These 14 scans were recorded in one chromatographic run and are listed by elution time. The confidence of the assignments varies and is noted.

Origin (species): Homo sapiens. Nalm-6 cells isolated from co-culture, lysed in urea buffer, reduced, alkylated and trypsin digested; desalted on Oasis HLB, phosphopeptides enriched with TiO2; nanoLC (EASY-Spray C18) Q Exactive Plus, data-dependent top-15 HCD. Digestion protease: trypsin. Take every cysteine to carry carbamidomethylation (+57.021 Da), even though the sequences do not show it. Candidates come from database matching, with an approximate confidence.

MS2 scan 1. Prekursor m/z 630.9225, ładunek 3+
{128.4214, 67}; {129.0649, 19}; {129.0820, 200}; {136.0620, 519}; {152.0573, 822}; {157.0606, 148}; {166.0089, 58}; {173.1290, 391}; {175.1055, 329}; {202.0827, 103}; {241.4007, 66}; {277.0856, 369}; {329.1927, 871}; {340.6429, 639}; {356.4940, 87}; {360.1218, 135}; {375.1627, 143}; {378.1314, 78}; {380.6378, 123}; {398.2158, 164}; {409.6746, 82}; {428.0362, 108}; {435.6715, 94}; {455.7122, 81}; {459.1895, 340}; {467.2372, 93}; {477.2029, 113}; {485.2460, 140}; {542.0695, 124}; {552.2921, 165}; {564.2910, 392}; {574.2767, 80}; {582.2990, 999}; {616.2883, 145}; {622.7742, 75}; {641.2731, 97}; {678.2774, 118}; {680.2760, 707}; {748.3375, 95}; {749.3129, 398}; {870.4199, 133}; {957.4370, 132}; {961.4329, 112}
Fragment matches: 329.1927 is y3 +PGR, 680.2760 is y6 +PSS[+79.9663], 340.6429 is y6^2, 277.0856 is b2 +M[+15.9949]E, 378.1314 is b3 +T, 477.2029 is b4 +V, 678.2774 is b6 +SN, 749.3129 is b7 +A, 398.2158 is y4-H3PO4, 485.2460 is y5-H3PO4, 582.2990 is y6-H3PO4, 957.4370 is y10-H3PO4, 360.1218 is b3-H2O, 459.1895 is b4-H2O, 202.0827 is SN internal
Sequences that fit:
#1 M[+15.9949]ETVSNASSSSNPSS[+79.9663]PGR | 95%
Modifications: oxidation on M1 and phosphorylation on S15
Explained intensity: 52%
Bonds covered: 7 of 17
Protein match: Sister chromatid cohesion protein PDS5 homolog B (PDS5B, Q9NTI5)

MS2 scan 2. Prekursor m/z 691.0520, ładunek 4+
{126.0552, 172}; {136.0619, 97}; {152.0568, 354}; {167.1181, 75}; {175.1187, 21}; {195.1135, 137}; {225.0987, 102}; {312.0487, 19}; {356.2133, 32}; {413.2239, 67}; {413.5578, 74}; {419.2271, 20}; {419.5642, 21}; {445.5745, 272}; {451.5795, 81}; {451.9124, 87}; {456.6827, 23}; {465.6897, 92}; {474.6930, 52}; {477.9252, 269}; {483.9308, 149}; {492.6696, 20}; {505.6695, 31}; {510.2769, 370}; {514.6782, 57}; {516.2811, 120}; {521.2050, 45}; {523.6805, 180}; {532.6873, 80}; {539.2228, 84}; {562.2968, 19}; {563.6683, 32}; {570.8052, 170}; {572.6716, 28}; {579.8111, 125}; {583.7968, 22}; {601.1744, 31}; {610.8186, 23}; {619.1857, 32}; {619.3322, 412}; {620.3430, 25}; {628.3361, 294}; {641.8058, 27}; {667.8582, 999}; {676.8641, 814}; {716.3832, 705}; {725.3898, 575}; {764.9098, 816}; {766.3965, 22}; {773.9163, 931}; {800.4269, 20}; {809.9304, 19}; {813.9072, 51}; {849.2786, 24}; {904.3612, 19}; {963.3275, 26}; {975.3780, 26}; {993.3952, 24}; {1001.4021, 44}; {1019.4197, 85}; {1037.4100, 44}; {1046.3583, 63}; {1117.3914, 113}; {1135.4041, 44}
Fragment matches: 175.1187 is y1 +R, 813.9072 is y14^2, 225.0987 is b2 +SH, 849.2786 is b8, 963.3275 is b9 +N, 532.6873 is b10^2 +T, 1135.4041 is b11 +A, 570.8052 is y10-H3PO4^2, 619.3322 is y11-H3PO4^2, 667.8582 is y12-H3PO4^2, 716.3832 is y13-H3PO4^2, 764.9098 is y14-H3PO4^2, 800.4269 is y15-H3PO4^2, 539.2228 is b6-H3PO4, 619.1857 is b6-H2O, 1046.3583 is b10-H2O, 523.6805 is b10-H2O^2, 1117.3914 is b11-H2O, 167.1181 is PP-CO internal, 195.1135 is PP internal
Sequences that fit:
#1 SHS[+79.9663]GTSPDNTAPPPPPPRPQPSHS[+79.9663]R | 10%
#2 SHSGTS[+79.9663]PDNTAPPPPPPRPQPSHS[+79.9663]R | 10%
#3 SHS[+79.9663]GTSPDNTAPPPPPPRPQPS[+79.9663]HSR | 10%
#4 SHSGTS[+79.9663]PDNTAPPPPPPRPQPS[+79.9663]HSR | 10%
Localization is not certain.

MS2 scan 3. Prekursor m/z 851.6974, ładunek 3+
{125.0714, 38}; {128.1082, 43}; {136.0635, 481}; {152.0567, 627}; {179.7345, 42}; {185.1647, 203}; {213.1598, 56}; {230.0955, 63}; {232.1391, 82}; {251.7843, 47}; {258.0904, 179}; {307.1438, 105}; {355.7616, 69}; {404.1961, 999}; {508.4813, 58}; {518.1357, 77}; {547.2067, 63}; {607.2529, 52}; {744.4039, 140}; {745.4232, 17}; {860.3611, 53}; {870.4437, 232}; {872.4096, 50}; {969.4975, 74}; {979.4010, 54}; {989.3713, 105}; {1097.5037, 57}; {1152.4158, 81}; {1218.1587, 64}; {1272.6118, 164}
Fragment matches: 307.1438 is y2 +CK, 404.1961 is y3 +P, 989.3713 is y7, 213.1598 is b2 +VL, 1272.6118 is b12, 185.1647 is a2
Sequences that fit:
#1 VLCTRPSGNSAEEYY[+79.9663]ENVPCK | 55%
#2 VLCTRPSGNSAEEY[+79.9663]YENVPCK | 25%
Localization is not certain.

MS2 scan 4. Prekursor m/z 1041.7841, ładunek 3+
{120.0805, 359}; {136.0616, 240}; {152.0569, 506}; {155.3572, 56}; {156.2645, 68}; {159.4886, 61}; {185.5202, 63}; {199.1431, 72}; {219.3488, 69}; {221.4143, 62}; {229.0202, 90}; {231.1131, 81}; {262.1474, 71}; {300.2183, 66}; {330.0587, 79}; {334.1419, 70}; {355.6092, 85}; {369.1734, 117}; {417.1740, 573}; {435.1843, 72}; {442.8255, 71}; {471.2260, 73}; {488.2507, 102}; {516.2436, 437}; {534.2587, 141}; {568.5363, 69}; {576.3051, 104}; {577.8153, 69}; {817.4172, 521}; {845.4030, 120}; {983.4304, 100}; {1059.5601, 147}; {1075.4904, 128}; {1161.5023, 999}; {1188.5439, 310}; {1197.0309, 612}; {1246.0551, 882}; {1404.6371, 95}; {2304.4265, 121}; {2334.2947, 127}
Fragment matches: 262.1474 is y2 +SR, 576.3051 is y6, 817.4172 is y9 +GPS, 1059.5601 is y11 +NK, 334.1419 is b3 +ADF, 435.1843 is b4 +T, 534.2587 is b5 +V, 1075.4904 is y23-H3PO4^2, 1161.5023 is y25-H3PO4^2, 1197.0309 is y26-H3PO4^2, 417.1740 is b4-H2O, 516.2436 is b5-H2O, 199.1431 is VV internal, 120.0805 is imm(F)
Sequences that fit:
#1 ADFTVVAGDEGSSTTGGSS[+79.9663]EENKGPSGSAVSR | 25%
#2 ADFTVVAGDEGSSTTGGS[+79.9663]SEENKGPSGSAVSR | 20%
#3 ADFTVVAGDEGSS[+79.9663]TTGGSSEENKGPSGSAVSR | 10%
#4 ADFTVVAGDEGS[+79.9663]STTGGSSEENKGPSGSAVSR | 10%
Localization is not certain.

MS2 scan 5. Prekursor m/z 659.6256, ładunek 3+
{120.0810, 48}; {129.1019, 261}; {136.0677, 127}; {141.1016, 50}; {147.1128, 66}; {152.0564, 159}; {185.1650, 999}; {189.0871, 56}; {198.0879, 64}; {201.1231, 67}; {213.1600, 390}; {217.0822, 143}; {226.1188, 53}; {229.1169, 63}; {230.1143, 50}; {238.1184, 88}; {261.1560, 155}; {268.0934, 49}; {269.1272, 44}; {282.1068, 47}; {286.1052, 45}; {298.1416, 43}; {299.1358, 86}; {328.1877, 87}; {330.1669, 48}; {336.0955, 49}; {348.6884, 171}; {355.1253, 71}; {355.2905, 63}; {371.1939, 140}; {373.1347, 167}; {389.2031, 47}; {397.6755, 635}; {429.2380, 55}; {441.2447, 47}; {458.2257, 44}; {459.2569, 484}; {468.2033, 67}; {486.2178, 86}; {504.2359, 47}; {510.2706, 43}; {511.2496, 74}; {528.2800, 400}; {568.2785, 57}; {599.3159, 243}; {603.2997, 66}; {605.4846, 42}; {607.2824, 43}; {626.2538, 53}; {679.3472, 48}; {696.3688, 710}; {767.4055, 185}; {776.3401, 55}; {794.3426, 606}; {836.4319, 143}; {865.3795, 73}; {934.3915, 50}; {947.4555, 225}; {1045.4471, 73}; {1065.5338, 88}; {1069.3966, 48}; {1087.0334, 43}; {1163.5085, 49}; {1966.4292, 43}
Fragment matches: 147.1128 is y1 +K, 261.1560 is y2 +N, 459.2569 is y4 +PT, 626.2538 is y5 +S[+79.9663], 794.3426 is y7 +PA, 397.6755 is y7^2, 865.3795 is y8 +A, 213.1600 is b2 +VL, 328.1877 is b3 +D, 429.2380 is b4 +T, 603.2997 is b6 +SS, 129.1019 is y1-H2O, 441.2447 is y4-H2O, 528.2800 is y5-H3PO4, 599.3159 is y6-H3PO4, 696.3688 is y7-H3PO4, 776.3401 is y7-H2O, 348.6884 is y7-H3PO4^2, 767.4055 is y8-H3PO4, 934.3915 is y9-H2O, 468.2033 is y9-NH3^2, 1163.5085 is y11-H3PO4, 185.1650 is a2, 189.0871 is TS internal, 201.1231 is SL internal, 217.0822 is DT internal, 229.1169 is LD internal, 330.1669 is LDT internal, 336.0955 is PAS[+79.9663] internal, 389.2031 is TSSL internal
Sequences that fit:
#1 VLDTSSLT[+79.9663]QSAPAS[+79.9663]PTNK | 55%
#2 VLDTSSLTQS[+79.9663]APAS[+79.9663]PTNK | 40%
Localization is not certain.
Protein match: Regulatory-associated protein of mTOR (RPTOR, Q8N122)

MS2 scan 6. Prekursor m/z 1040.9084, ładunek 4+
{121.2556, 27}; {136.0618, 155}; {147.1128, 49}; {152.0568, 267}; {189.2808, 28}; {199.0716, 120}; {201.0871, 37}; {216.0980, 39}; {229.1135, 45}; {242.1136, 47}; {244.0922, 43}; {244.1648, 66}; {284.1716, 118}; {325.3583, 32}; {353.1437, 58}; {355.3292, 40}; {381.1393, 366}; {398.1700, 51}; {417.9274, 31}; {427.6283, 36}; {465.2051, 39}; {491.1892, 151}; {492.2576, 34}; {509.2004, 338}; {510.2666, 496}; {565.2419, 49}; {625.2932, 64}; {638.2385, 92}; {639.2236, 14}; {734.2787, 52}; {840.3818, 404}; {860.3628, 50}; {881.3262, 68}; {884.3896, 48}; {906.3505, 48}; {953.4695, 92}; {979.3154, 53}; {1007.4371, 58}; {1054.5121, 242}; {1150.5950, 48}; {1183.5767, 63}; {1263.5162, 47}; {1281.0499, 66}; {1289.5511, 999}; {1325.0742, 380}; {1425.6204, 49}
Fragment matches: 147.1128 is y1 +K, 284.1716 is y2 +H, 510.2666 is y4 +PE, 625.2932 is y5 +D, 840.3818 is y7 +SQ, 953.4695 is y8 +I, 1054.5121 is y9 +T, 1007.4371 is y17^2, 1289.5511 is y22^2, 1325.0742 is y23^2 +A, 492.2576 is y4-H2O, 1281.0499 is y22-NH3^2, 381.1393 is b4-H3PO4, 509.2004 is b5-H3PO4, 638.2385 is b6-H3PO4, 881.3262 is b8-H3PO4, 201.0871 is AE internal, 216.0980 is SQ internal, 244.0922 is EN internal
Sequences that fit:
#1 [-17.0265]-QAS[+79.9663]EQENEDSMAEAPESNHPEDQETMETISQDPEHK | 85%
Modifications: cyclisation to pyroglutamate on the N-terminus and phosphorylation on S3
Explained intensity: 70%
Bonds covered: 10 of 35
Protein match: tRNA (adenine(58)-N(1))-methyltransferase non-catalytic subunit TRM6 (TRMT6, Q9UJA5)

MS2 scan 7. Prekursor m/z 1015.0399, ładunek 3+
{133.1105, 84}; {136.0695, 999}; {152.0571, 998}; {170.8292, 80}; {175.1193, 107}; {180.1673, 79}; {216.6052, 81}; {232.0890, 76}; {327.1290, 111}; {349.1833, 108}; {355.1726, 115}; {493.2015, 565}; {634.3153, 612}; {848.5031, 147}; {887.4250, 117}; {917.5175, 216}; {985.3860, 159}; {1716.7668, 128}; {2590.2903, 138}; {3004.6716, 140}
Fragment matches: 175.1193 is y1 +R, 349.1833 is y3 +SS, 634.3153 is y6 +PTS, 985.3860 is y9 +PSS[+79.9663], 493.2015 is y9^2, 232.0890 is b3 +SGS, 887.4250 is y9-H3PO4, 327.1290 is PGGD internal
Sequences that fit:
#1 SGSMEEDVDTSPGGDYYTS[+79.9663]PSS[+79.9663]PTSSSR | 15%
#2 SGSMEEDVDTS[+79.9663]PGGDYYTSPSS[+79.9663]PTSSSR | 10%
#3 SGSMEEDVDTSPGGDYY[+79.9663]TSPSS[+79.9663]PTSSSR | 10%
#4 SGSMEEDVDTSPGGDYYT[+79.9663]SPSS[+79.9663]PTSSSR | 5%
Localization is not certain.

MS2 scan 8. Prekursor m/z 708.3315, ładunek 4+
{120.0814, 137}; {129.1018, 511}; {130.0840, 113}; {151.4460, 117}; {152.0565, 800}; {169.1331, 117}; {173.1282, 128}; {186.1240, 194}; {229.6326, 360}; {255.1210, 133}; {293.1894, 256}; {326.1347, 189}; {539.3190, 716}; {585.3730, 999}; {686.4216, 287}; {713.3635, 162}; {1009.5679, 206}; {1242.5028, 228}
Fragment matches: 585.3730 is y5, 293.1894 is y5^2, 686.4216 is y6 +T, 1009.5679 is y9 +PPE, 326.1347 is b3 +[-17.0265]-QDV, 186.1240 is y3-H2O^2
Sequences that fit:
#1 [-17.0265]-QDVVGKT[+79.9663]PPSTTVGSHS[+79.9663]PPETPVLTR | 20%
#2 [-17.0265]-QDVVGKTPPS[+79.9663]TTVGSHS[+79.9663]PPETPVLTR | 5%
#3 [-17.0265]-QDVVGKTPPSTTVGS[+79.9663]HS[+79.9663]PPETPVLTR | 5%
Localization is not certain.

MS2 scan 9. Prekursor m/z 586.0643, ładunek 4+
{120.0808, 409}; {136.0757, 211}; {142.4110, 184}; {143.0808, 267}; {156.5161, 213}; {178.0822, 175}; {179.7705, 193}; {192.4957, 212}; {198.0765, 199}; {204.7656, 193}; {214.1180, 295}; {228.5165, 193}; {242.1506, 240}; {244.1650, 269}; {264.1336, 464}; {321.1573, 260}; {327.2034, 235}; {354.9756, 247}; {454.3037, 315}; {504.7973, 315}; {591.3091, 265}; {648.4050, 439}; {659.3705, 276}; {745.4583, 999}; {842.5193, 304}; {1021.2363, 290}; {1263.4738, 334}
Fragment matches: 454.3037 is y4, 648.4050 is y6 +PP, 745.4583 is y7 +P, 842.5193 is y8 +P, 143.0808 is b2 +AA, 214.1180 is b3 +A, 327.2034 is b4 +L, 504.7973 is y10-H3PO4^2
Sequences that fit:
#1 AAALQALQAQAPTS[+79.9663]PPPPPPPLK | 85%
Modifications: phosphorylation on S14
Explained intensity: 40%
Bonds covered: 7 of 22
Protein match: Zinc finger protein 579 (ZNF579, Q8NAF0)

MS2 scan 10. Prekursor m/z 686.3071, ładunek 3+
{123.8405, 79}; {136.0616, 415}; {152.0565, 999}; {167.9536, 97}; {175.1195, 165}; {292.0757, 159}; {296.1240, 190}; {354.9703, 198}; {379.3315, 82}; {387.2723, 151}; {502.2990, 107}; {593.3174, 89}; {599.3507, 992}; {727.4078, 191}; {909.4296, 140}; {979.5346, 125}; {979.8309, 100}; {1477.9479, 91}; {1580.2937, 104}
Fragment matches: 175.1195 is y1 +R, 387.2723 is y3 +LV, 502.2990 is y4 +D, 599.3507 is y5 +P, 727.4078 is y6 +Q
Sequences that fit:
#1 TCLS[+79.9663]PGSSEMSLQPDLVR | 35%
#2 TCLSPGSSEMS[+79.9663]LQPDLVR | 25%
#3 T[+79.9663]CLSPGSSEMSLQPDLVR | 15%
#4 TCLSPGSS[+79.9663]EMSLQPDLVR | 5%
Localization is not certain.
Protein match: Ankyrin repeat domain-containing protein 12 (ANKRD12, Q6UB98)

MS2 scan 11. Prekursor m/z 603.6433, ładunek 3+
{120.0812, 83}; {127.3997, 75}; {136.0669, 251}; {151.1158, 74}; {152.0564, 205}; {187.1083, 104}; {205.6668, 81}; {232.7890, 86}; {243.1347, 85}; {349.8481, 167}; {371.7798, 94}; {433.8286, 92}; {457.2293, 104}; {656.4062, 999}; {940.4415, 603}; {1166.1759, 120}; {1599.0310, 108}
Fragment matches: 656.4062 is y6
Sequences that fit:
#1 TLSADAS[+79.9663]VNTLPVVVSR | 20%
#2 TLS[+79.9663]ADASVNTLPVVVSR | 15%
#3 T[+79.9663]LSADASVNTLPVVVSR | 15%
#4 TLSADASVNT[+79.9663]LPVVVSR | 10%
Localization is not certain.

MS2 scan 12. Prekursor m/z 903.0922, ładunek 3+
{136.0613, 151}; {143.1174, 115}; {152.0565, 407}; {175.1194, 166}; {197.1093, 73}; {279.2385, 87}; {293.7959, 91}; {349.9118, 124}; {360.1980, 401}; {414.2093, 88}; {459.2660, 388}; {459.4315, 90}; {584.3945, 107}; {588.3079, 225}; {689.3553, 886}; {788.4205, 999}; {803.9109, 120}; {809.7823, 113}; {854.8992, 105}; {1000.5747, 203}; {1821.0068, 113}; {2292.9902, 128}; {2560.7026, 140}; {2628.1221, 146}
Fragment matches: 175.1194 is y1 +R, 360.1980 is y3 +GQ, 459.2660 is y4 +V, 588.3079 is y5 +E, 689.3553 is y6 +T, 788.4205 is y7 +V, 1000.5747 is y9 +VI
Sequences that fit:
#1 GALNGQGALNS[+79.9663]QEEEEVIVTEVGQR | 90%
Modifications: phosphorylation on S11
Explained intensity: 60%
Bonds covered: 7 of 24
Protein match: A-kinase anchor protein 12 (AKAP12, Q02952)

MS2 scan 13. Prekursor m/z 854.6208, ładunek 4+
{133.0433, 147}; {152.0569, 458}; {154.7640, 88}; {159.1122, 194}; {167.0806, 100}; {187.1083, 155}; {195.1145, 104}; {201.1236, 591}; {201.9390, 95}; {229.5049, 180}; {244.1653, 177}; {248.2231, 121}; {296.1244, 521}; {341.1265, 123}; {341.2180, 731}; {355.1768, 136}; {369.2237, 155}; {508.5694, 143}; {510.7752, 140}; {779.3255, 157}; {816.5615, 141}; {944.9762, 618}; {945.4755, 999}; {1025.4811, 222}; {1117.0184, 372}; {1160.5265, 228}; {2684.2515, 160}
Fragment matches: 244.1653 is y2 +PK, 341.2180 is y3 +P, 779.3255 is y6 +PCT[+79.9663], 1117.0184 is y18^2, 1160.5265 is y19^2 +S, 187.1083 is b2 +SV, 159.1122 is a2, 133.0433 is imm(C(cam))
Sequences that fit:
#1 SVS[+79.9663]PESNDSISEELNHFKPIVCSPCT[+79.9663]PPK | 35%
#2 SVS[+79.9663]PESNDSISEELNHFKPIVCS[+79.9663]PCTPPK | 5%
#3 SVSPES[+79.9663]NDSISEELNHFKPIVCSPCT[+79.9663]PPK | 5%
Localization is not certain.

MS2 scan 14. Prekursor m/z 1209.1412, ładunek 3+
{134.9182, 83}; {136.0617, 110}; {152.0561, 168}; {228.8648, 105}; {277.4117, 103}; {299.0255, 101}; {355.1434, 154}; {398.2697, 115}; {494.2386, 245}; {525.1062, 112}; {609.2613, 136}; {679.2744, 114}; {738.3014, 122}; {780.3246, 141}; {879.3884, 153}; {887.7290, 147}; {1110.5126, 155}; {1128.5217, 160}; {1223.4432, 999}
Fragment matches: 494.2386 is y4, 609.2613 is y5 +D, 738.3014 is y6 +E, 679.2744 is b12^2, 1223.4432 is y11-H3PO4, 1128.5217 is b11-H3PO4
Sequences that fit:
#1 HLAGYES[+79.9663]SSTLMTSELESTSLGDS[+79.9663]DEEDTMSR | 10%
#2 HLAGYESSS[+79.9663]TLMTSELESTSLGDS[+79.9663]DEEDTMSR | 10%
#3 HLAGYESS[+79.9663]STLMTSELESTSLGDS[+79.9663]DEEDTMSR | 10%
#4 HLAGYESSSTLMTS[+79.9663]ELESTSLGDS[+79.9663]DEEDTMSR | 5%
Localization is not certain.